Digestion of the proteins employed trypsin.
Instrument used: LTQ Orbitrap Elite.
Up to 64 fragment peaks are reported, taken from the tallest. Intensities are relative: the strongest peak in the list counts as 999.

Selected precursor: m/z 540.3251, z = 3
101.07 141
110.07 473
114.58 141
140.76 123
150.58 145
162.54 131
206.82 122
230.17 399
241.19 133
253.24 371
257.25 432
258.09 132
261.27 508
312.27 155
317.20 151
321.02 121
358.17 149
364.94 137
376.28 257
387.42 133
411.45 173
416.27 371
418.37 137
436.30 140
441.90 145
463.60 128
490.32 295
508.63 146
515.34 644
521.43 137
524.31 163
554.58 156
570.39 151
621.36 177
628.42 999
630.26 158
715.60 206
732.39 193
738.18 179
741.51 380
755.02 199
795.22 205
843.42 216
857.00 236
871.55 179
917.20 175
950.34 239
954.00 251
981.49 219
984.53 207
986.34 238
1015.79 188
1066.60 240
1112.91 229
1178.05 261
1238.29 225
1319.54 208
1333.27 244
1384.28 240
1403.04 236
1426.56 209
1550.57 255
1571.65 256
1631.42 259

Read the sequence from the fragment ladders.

Precursor record: m/z 540.3251 | charge 3+ | neutral mass 1617.953 Da.

Start at 19.018 (water plus a proton) and follow the y series from the C-terminus:
y1 376.28: +357.26 = K(+229.16)
y2 490.32: +114.04 = N
y3 621.36: +131.04 = M
The whole peptide (MH+) lies 997.60 above the last y ion, matching a gap (residues unknown)

Take a proton (1.007) as the start and read the b series from the N-terminus:
b1 317.20: +316.19 = S with the terminal +229.16
b2 416.27: +99.07 = V
b3 515.34: +99.07 = V
b4 628.42: +113.08 = L/I
b5 741.51: +113.09 = L/I

From b 741.51, y 621.36 and the neutral mass: 257.10 = perhaps A + W, or C(+57.02) + P, or E + Q (order unknown)

These singly charged ions give only part of the sequence: (tmt)-SVVLL<gap 257.10>MNK(tmt). I and L are not distinguished.

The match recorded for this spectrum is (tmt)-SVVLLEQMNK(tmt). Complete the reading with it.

The gap of 257.10 is EQ, calculated 257.101.
Peptide mass: 1617.953 Da (calculated).

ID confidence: 0.99
Fragment ions:
  628.42 b4
  515.34 b3
  230.17 cleaved tag
  741.51 b5
  416.27 b2
  490.32 y2
  376.28 y1
  732.39 y4-NH3
  621.36 y3
  317.20 b1
  101.07 imm Q